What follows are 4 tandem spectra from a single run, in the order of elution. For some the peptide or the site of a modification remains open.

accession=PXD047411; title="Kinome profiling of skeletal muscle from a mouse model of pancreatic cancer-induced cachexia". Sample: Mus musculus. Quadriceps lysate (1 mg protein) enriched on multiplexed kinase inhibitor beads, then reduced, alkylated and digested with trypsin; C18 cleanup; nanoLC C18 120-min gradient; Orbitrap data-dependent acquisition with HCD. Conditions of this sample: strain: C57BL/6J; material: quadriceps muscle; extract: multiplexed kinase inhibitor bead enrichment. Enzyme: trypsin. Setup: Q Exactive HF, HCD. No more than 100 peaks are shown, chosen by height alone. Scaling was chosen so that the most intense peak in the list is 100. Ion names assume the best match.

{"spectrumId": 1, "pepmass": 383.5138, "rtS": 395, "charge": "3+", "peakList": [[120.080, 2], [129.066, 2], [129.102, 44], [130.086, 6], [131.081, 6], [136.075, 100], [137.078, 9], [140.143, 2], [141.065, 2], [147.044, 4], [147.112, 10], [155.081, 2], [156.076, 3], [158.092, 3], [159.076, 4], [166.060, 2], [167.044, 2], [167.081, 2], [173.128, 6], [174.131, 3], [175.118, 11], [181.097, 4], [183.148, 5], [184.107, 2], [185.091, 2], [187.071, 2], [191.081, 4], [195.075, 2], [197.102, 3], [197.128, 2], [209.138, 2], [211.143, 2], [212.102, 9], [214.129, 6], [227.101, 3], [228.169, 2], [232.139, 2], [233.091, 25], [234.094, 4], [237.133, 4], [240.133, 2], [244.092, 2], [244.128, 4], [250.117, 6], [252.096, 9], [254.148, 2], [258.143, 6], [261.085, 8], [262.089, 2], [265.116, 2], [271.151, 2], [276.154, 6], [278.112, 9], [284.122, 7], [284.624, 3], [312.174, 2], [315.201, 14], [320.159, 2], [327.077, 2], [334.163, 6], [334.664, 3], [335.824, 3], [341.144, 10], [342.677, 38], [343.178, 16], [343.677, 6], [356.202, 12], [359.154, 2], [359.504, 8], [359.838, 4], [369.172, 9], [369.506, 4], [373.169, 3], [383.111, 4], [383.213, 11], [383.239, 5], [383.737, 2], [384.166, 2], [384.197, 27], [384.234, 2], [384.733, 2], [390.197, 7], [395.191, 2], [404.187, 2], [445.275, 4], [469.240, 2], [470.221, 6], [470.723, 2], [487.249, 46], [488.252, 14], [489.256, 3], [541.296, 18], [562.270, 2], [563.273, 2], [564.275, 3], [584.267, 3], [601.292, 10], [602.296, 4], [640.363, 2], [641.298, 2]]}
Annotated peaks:
136.075: immonium Y
175.118: y1
137.078: immonium Y isotope
181.097: b3-H2O++
158.092: y1-NH3
641.298: y5
312.174: y2
Rank 1: SKYEEEAHR - very low

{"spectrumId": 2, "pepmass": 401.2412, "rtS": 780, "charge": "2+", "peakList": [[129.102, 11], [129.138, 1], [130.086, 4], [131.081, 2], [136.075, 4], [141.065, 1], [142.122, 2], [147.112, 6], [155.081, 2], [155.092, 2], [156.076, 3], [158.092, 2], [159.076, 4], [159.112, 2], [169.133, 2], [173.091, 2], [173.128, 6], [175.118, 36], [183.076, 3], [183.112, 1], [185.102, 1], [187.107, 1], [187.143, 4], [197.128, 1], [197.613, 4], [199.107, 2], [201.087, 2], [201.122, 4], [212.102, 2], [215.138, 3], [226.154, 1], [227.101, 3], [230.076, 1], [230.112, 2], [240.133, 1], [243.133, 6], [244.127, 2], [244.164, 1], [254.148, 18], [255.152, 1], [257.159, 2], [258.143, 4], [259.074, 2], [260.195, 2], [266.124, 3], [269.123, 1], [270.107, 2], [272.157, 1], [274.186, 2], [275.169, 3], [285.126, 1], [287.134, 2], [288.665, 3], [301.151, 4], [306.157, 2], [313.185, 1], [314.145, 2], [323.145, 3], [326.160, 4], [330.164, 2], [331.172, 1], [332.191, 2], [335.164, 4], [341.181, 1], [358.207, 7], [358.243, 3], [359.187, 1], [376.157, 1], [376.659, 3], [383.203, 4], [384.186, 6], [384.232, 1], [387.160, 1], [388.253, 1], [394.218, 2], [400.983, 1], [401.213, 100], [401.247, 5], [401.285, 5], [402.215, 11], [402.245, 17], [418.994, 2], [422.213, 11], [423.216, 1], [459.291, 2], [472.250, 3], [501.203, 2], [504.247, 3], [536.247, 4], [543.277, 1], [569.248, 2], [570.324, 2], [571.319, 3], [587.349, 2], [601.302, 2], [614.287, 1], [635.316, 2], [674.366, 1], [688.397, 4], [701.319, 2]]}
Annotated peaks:
129.102: y1-H2O
147.112: y1
130.086: y1-NH3
187.143: a2
688.397: y6
258.143: y2-NH3
215.138: b2
275.169: y2
570.324: y5-NH3
459.291: y4
587.349: y5
257.159: y2-H2O
197.128: b2-H2O
388.253: y3
Rank 1: LTQAIQK - very low; or ITQALQK - very low; or LTQALQK - very low

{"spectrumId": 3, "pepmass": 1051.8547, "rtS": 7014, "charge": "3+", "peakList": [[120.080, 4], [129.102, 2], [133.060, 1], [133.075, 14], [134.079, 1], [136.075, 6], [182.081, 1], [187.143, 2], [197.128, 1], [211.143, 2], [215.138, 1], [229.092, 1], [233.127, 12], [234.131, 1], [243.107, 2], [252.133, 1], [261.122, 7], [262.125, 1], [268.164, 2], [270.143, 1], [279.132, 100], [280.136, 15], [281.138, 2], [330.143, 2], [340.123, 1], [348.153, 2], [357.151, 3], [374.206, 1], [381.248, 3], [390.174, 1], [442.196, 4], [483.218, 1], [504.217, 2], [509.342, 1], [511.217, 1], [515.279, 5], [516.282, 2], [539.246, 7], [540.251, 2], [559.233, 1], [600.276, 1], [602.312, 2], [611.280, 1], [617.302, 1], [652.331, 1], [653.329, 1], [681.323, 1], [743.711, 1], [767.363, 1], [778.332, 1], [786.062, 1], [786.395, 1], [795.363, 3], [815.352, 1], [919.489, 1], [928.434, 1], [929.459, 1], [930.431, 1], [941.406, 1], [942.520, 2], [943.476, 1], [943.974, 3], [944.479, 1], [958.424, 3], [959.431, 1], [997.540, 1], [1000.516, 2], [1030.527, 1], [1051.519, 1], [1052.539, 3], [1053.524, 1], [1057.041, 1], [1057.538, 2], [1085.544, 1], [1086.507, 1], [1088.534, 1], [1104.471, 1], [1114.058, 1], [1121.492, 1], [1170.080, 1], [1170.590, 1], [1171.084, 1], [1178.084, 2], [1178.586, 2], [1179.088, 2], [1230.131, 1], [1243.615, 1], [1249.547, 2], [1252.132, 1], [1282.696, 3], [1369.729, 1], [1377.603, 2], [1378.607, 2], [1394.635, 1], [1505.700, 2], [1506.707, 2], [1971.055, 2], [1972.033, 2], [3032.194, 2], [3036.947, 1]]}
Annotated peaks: no ion series assigned
Rank 1: unidentified

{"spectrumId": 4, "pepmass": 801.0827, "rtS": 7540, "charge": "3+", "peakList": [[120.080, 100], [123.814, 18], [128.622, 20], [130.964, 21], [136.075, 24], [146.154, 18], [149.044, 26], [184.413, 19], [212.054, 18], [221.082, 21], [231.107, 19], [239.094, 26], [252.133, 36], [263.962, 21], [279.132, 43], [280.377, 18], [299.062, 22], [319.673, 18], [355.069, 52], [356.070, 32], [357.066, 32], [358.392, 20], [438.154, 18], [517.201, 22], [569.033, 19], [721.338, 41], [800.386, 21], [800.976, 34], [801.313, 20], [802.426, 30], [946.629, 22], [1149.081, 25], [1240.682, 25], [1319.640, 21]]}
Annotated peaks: no ion series assigned
Rank 1: no reliable match